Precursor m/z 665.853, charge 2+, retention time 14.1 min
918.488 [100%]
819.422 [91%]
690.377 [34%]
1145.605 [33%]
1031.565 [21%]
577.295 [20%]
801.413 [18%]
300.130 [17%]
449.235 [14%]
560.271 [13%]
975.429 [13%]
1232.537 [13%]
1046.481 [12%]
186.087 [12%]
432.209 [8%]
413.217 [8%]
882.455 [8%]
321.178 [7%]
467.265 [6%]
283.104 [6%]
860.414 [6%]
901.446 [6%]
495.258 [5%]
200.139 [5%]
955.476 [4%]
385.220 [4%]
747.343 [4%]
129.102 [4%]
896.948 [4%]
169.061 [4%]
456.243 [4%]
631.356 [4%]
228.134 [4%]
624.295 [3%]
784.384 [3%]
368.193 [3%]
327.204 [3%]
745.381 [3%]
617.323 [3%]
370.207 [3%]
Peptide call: GQNLVEIQQSSK, almost certain
Formula: C55H95N17O21 | Cleavages seen: 8 of 11 | From protein: K Homology domain-containing protein (PPAR00522_LOCUS8358, A0A7S0UXS2) | Residues the ladder does not order: G1-Q2, S10-K12
Labelled peaks: 129.10 is y1-H2O | 169.06 is b2-NH3 | 186.09 is b2 | 200.14 is internal NL-CO | 228.13 is internal NL | 283.10 is b3-NH3 | 300.13 is b3 | 321.18 is y3 | 327.20 is internal NLV | 370.21 is internal IQQ | 385.22 is a4 | 413.22 is b4 | 432.21 is y4-NH3 | 449.24 is y4 | 456.24 is internal NLVE | 495.26 is b5-NH3 | 560.27 is y5-NH3 | 577.30 is y5 | 624.30 is b6-NH3 | 690.38 is y6 | 801.41 is y7-H2O | 819.42 is y7 | 918.49 is y8 | 1031.57 is y9 | 1145.61 is y10

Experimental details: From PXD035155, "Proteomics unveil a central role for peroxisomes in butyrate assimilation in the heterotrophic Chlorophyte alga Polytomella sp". The sample was sourced from Polytomella sp. SAG 198.80. The sample: strain: SAG 198.80; material: cells; medium: HBP medium with butyrate (1 gC/L); time: exponential growth phase. The proteins had been digested by trypsin. Data were collected on Q Exactive HF.